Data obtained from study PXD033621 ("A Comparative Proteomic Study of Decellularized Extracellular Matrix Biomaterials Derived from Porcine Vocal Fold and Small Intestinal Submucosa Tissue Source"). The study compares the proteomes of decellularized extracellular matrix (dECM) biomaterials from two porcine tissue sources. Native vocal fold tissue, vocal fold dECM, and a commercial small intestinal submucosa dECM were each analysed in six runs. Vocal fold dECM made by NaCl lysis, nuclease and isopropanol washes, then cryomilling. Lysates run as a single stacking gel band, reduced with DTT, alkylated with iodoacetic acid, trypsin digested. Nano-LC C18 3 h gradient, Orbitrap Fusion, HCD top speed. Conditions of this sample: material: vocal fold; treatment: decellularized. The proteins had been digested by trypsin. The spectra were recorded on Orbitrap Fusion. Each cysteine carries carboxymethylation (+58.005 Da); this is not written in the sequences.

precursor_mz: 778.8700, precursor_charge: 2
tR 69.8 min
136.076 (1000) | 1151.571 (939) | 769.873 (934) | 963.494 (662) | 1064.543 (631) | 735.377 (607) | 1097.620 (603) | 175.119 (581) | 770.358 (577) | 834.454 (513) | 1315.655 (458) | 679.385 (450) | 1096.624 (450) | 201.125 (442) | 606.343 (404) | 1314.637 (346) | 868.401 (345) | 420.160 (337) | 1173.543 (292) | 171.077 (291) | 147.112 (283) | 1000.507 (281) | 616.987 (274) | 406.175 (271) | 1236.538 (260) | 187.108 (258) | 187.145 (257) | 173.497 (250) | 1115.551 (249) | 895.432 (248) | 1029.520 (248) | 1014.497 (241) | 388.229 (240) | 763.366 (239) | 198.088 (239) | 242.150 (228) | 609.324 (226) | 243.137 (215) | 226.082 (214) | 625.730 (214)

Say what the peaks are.
Imm-Y at 136.076; y1 at 175.119; b2-NH3 at 226.082; y3 at 388.229; b3 at 406.175; y5 at 606.343; y6 at 735.377; precursor-H2O(2+) at 769.873; precursor-NH3(2+) at 770.358; y7 at 834.454; y8 at 963.494; y9 at 1064.543; y10 at 1151.571; y11 at 1314.637

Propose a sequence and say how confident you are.
QNYSTEVEAFVNR
How sure: 99%

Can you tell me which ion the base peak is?
The signal at m/z 136.076 corresponds to Imm-Y, namely the immonium ion of tyrosine.

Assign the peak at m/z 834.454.
m/z 834.454 is assigned as y7, that is, the last 7 residues (VEAFVNR), charge 1+.

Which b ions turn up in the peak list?
b3.

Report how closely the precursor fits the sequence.
Calc. m/z 778.8706, error -0.8 ppm.